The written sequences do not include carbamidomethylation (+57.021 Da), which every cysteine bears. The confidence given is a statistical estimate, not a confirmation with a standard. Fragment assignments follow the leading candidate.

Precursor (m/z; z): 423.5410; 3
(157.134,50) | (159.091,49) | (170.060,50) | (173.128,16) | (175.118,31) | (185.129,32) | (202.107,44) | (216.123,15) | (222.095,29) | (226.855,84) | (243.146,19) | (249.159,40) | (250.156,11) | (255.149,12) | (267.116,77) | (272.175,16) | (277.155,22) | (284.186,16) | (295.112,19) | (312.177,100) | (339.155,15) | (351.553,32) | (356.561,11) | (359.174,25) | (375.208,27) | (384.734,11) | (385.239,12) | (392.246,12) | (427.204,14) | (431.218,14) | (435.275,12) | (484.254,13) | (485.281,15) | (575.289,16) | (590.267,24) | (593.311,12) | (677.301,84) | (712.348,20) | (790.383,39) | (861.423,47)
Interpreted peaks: {"175.12": "y1", "267.12": "a2", "295.11": "b2", "312.18": "y2", "339.16": "y5²⁺", "427.20": "y3", "431.22": "y7²⁺", "590.27": "y4", "677.30": "y5", "790.38": "y6", "861.42": "y7"}
Possible identities:
1. MYLALSYDHR, probability 99%
Molecular formula: C57H85N15O16S; Precursor mass error: -0.6 ppm; Matched intensity: 39%; Termini: one end was not made by the enzyme; Stretches of unproven order: M1-Y2

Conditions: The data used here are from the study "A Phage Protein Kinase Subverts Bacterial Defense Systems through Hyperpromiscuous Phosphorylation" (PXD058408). Sample organism: Escherichia coli. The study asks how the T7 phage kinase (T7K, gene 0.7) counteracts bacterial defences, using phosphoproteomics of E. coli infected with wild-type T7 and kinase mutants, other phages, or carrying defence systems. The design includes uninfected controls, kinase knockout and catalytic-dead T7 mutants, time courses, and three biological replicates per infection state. Conditions of this sample: material: cells. The protease here was trypsin. Acquired with HCD fragmentation.